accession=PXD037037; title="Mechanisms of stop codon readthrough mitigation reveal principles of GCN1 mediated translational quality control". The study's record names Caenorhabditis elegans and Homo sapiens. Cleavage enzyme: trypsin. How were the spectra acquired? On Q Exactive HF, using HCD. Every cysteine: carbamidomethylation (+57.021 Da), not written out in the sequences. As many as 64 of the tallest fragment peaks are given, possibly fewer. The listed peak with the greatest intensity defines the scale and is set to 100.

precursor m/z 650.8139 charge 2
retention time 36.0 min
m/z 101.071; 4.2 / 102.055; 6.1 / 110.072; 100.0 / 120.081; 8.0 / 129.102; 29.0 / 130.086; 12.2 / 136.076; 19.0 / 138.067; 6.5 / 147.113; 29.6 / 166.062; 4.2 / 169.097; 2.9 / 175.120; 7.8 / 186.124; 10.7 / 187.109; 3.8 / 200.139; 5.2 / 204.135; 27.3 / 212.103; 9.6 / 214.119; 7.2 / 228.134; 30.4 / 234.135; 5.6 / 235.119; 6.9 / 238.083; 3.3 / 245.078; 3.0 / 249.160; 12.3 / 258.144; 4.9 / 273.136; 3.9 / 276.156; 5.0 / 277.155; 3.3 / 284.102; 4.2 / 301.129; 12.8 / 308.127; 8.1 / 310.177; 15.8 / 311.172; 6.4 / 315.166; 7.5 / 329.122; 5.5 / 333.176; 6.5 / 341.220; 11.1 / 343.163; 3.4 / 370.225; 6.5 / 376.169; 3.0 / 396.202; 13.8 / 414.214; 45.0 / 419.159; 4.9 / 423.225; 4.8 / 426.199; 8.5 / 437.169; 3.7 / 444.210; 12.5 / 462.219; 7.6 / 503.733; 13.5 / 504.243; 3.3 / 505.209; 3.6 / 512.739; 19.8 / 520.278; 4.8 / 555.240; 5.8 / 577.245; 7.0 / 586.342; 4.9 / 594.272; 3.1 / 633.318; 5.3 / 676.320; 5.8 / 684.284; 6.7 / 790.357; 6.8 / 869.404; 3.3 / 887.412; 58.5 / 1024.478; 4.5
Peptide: IYHPNVDEEGK - near certain, 99%
Chemical formula: C57H85N15O20
Calculated mass: 1299.6095 Da
Intensity explained: 75%
Protein: Ubiquitin-conjugating enzyme E2 ubc-18 (ubc-18, Q21633)
Protein positions: 74-84
Organism: Caenorhabditis elegans
Neutral mass: 1299.613 Da
Order not shown by the fragments: none
Fragment ions: 147.113 [y1], 204.135 [y2], 333.176 [y3], 462.219 [y4], 577.245 [y5], 676.320 [y6], 790.357 [y7], 887.412 [y8], 444.210 [y8++], 1024.478 [y9], 512.739 [y9++], 594.272 [y10++], 277.155 [b2], 414.214 [b3], 129.102 [y1-H2O], 130.086 [y1-NH3], 186.124 [y2-H2O], 187.109 [y2-NH3], 315.166 [y3-H2O], 869.404 [y8-H2O], 503.733 [y9-H2O++], 396.202 [b3-H2O], 249.160 [a2], 212.103 [int. PN], 214.119 [int. NV], 235.119 [int. HP], 245.078 [int. DE], 273.136 [int. YH-CO], 301.129 [int. YH], 311.172 [int. PNV], 426.199 [int. PNVD], 555.240 [int. PNVDE], 684.284 [int. PNVDEE], 102.055 [imm E], 110.072 [imm H], 136.076 [imm Y]